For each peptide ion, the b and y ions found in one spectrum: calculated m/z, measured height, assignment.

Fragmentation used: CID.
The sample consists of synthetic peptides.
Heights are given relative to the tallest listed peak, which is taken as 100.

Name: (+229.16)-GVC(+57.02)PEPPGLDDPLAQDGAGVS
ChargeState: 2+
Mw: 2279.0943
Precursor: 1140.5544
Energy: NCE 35
mz: [386.260, 505.225, 546.291, 633.284, 704.321, 772.386, 869.439, 914.458, 1023.513, 1029.485, 1251.624, 1257.596, 1366.651, 1411.670, 1508.723, 1576.788, 1647.825, 1734.818, 1775.884, 1890.911, 1894.849]
ab: [8, 2, 13, 4, 4, 100, 4, 8, 4, 13, 11, 1, 18, 1, 31, 12, 13, 3, 6, 3, 4]
label: ["b2", "y6", "b3", "y7", "y8", "b5", "b6", "y10", "b8", "y11", "b10", "y13", "b11", "y15", "y16", "b13", "b14", "y18", "b15", "b16", "y19"]

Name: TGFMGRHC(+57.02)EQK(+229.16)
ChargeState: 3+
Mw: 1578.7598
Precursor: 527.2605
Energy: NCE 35
mz: [159.076, 306.145, 376.276, 394.187, 397.207, 437.185, 465.737, 494.207, 504.334, 538.724, 543.787, 572.298, 602.753, 633.377, 637.818, 650.308, 711.353, 739.863, 787.367, 793.408, 930.466]
ab: [1, 15, 14, 4, 8, 4, 9, 12, 44, 5, 6, 97, 6, 18, 100, 4, 40, 16, 7, 4, 1]
label: ["b2", "b3", "y1", "b7²⁺", "y4²⁺", "b4", "y5²⁺", "b5", "y2", "b9²⁺", "y6²⁺", "y7²⁺", "b10²⁺", "y3", "y8²⁺", "b6", "y9²⁺", "y10²⁺", "b7", "y4", "y5"]

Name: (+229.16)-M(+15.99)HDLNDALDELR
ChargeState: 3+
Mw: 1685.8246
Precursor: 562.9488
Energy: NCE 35
mz: [175.119, 257.636, 288.203, 315.149, 358.701, 371.691, 377.206, 417.246, 428.713, 473.235, 486.226, 514.265, 521.745, 529.777, 532.273, 578.287, 587.291, 629.291, 635.800, 645.357, 655.820, 700.322, 716.394, 742.376, 756.864, 831.421, 856.418, 945.464, 1042.483, 1058.548]
ab: [2, 4, 21, 50, 1, 19, 4, 12, 31, 2, 100, 16, 44, 7, 42, 6, 2, 11, 23, 45, 3, 21, 35, 5, 1, 22, 1, 26, 1, 4]
label: ["y1", "b2²⁺", "y2", "b3²⁺", "y6²⁺", "b4²⁺", "b1", "y3", "b5²⁺", "y8²⁺", "b6²⁺", "b2", "b7²⁺", "y9²⁺", "y4", "b8²⁺", "y10²⁺", "b3", "b9²⁺", "y5", "y11²⁺", "b10²⁺", "y6", "b4", "b11²⁺", "y7", "b5", "y8", "b7", "y9"]

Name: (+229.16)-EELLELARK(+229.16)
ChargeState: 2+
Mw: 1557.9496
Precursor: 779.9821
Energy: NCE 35
mz: [359.213, 376.276, 488.255, 532.377, 536.358, 592.348, 601.339, 603.414, 714.424, 716.498, 843.466, 845.541, 956.550, 958.625, 1027.587, 1071.709, 1183.688, 1200.751]
ab: [19, 36, 28, 6, 20, 16, 100, 9, 20, 38, 36, 15, 9, 15, 8, 19, 24, 14]
label: ["b1", "y1", "b2", "y2", "y7²⁺", "b8²⁺", "b3", "y3", "b4", "y4", "b5", "y5", "b6", "y6", "b7", "y7", "b8", "y8"]

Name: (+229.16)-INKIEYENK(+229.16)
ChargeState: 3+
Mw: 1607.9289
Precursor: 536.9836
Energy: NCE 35
mz: [188.642, 293.200, 310.184, 343.254, 349.742, 376.276, 391.716, 414.263, 456.237, 457.297, 490.319, 495.795, 512.779, 560.316, 576.827, 585.392, 617.337, 619.361, 633.848, 698.476, 782.425, 827.519, 911.467, 1024.551]
ab: [3, 12, 2, 6, 21, 65, 16, 29, 6, 16, 100, 23, 10, 20, 5, 35, 24, 60, 5, 21, 55, 14, 19, 1]
label: ["y1²⁺", "b3²⁺", "y3²⁺", "b1", "b4²⁺", "y1", "y4²⁺", "b5²⁺", "y5²⁺", "b2", "y2", "b6²⁺", "y6²⁺", "b7²⁺", "y7²⁺", "b3", "b8²⁺", "y3", "y8²⁺", "b4", "y4", "b5", "y5", "y6"]

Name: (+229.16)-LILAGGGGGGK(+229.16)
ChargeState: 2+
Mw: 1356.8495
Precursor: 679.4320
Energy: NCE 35
mz: [343.254, 376.276, 433.297, 456.338, 490.319, 508.309, 547.340, 569.422, 604.362, 640.460, 661.383, 697.481, 718.405, 754.502, 789.442, 811.524, 868.545, 902.526, 925.567, 982.588, 1015.610]
ab: [64, 9, 12, 79, 10, 2, 13, 83, 19, 78, 28, 20, 100, 14, 92, 10, 7, 89, 6, 5, 52]
label: ["b1", "y1", "y2", "b2", "y3", "y10²⁺", "y4", "b3", "y5", "b4", "y6", "b5", "y7", "b6", "y8", "b7", "b8", "y9", "b9", "b10", "y10"]

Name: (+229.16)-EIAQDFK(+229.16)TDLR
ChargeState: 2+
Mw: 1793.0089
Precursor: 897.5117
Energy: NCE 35
mz: [288.203, 359.213, 403.230, 472.297, 504.278, 543.334, 626.348, 645.877, 661.867, 671.393, 696.400, 718.409, 753.914, 786.419, 810.456, 861.536, 933.488, 1008.604, 1123.631, 1251.689, 1290.746, 1322.727, 1391.793, 1435.811, 1506.820, 1619.905]
ab: [40, 13, 1, 10, 3, 8, 1, 1, 2, 8, 2, 12, 14, 69, 9, 6, 3, 68, 8, 6, 4, 12, 2, 9, 100, 6]
label: ["y2", "b1", "y3", "b2", "y4", "b3", "y8²⁺", "b7²⁺", "y9²⁺", "b4", "b8²⁺", "y10²⁺", "b9²⁺", "b5", "b10²⁺", "y5", "b6", "y6", "y7", "y8", "b7", "y9", "b8", "y10", "b9", "b10"]

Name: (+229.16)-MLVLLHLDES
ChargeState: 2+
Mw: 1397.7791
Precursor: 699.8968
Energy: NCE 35
mz: [361.211, 413.719, 463.203, 468.799, 474.295, 519.795, 525.341, 573.363, 582.854, 600.262, 647.376, 686.447, 713.346, 799.531, 826.430, 936.590, 1038.583, 1049.674]
ab: [2, 2, 2, 56, 3, 2, 30, 11, 44, 15, 100, 16, 3, 55, 3, 9, 1, 3]
label: ["b1", "y7²⁺", "y4", "b6²⁺", "b2", "y9²⁺", "b7²⁺", "b3", "b8²⁺", "y5", "b9²⁺", "b4", "y6", "b5", "y7", "b6", "y9", "b7"]

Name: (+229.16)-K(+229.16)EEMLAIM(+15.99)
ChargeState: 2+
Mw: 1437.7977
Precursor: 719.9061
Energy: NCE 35
mz: [279.137, 463.258, 488.781, 545.323, 580.841, 587.428, 637.383, 845.513, 976.554, 1089.638, 1160.675, 1273.759]
ab: [3, 1, 6, 16, 82, 3, 100, 2, 3, 6, 9, 4]
label: ["y2", "y4", "b4²⁺", "b5²⁺", "b6²⁺", "b1", "b7²⁺", "b3", "b4", "b5", "b6", "b7"]

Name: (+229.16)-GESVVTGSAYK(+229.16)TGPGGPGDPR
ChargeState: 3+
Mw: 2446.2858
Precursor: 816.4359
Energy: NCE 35
mz: [272.172, 701.403, 769.435, 794.918, 819.959, 848.470, 954.017, 1088.568]
ab: [21, 2, 1, 5, 1, 1, 1, 100]
label: ["y2", "b5", "b11²⁺", "y14²⁺", "b12²⁺", "b13²⁺", "b16²⁺", "b19²⁺"]

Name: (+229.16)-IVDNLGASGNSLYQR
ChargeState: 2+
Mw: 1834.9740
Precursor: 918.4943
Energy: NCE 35
mz: [343.254, 442.323, 466.241, 557.350, 579.325, 666.357, 671.393, 780.400, 784.477, 837.421, 841.498, 912.535, 924.453, 995.490, 999.567, 1052.512, 1056.589, 1165.596, 1170.632, 1257.664, 1279.639, 1370.748, 1394.666, 1493.734, 1533.811, 1661.870]
ab: [16, 11, 4, 82, 4, 5, 19, 2, 25, 8, 17, 1, 9, 8, 8, 42, 2, 10, 5, 5, 100, 7, 22, 30, 5, 8]
label: ["b1", "b2", "y3", "b3", "y4", "y5", "b4", "y6", "b5", "y7", "b6", "b7", "y8", "y9", "b8", "y10", "b9", "y11", "b10", "b11", "y12", "b12", "y13", "y14", "b13", "b14"]

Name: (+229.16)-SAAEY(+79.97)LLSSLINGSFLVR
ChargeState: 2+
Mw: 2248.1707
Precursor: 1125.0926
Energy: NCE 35
mz: [317.202, 387.271, 388.239, 459.276, 534.340, 553.322, 588.319, 596.838, 621.372, 653.380, 678.393, 709.922, 792.436, 831.349, 895.958, 905.520, 931.477, 944.433, 966.995, 1018.604, 1057.517, 1105.636, 1144.549, 1192.668, 1231.581, 1305.753, 1344.665, 1418.837, 1457.749, 1571.792, 1628.813, 1661.866, 1715.845, 1790.909, 1861.946, 1862.914, 1932.983, 1975.998]
ab: [3, 4, 15, 15, 5, 3, 19, 3, 6, 1, 100, 17, 28, 29, 14, 25, 8, 46, 22, 43, 55, 50, 7, 31, 6, 26, 3, 9, 27, 12, 2, 7, 2, 2, 4, 15, 4, 1]
label: ["b1", "y3", "b2", "b3", "y4", "y10²⁺", "b4", "y11²⁺", "y5", "y12²⁺", "y6", "y13²⁺", "y7", "b5", "y15²⁺", "y8", "y16²⁺", "b6", "y17²⁺", "y9", "b7", "y10", "b8", "y11", "b9", "y12", "b10", "y13", "b11", "b12", "b13", "y14", "b14", "y15", "y16", "b15", "y17", "b16"]

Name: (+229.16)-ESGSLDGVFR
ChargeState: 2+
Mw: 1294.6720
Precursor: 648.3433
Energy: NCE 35
mz: [322.187, 359.213, 446.245, 478.277, 503.266, 590.298, 593.304, 703.382, 706.388, 793.420, 818.409, 850.442, 875.431, 937.474, 974.499, 1121.568]
ab: [2, 8, 3, 98, 2, 5, 2, 5, 1, 1, 100, 4, 10, 13, 16, 7]
label: ["y2", "b1", "b2", "y4", "b3", "b4", "y5", "b5", "y6", "y7", "b6", "y8", "b7", "y9", "b8", "b9"]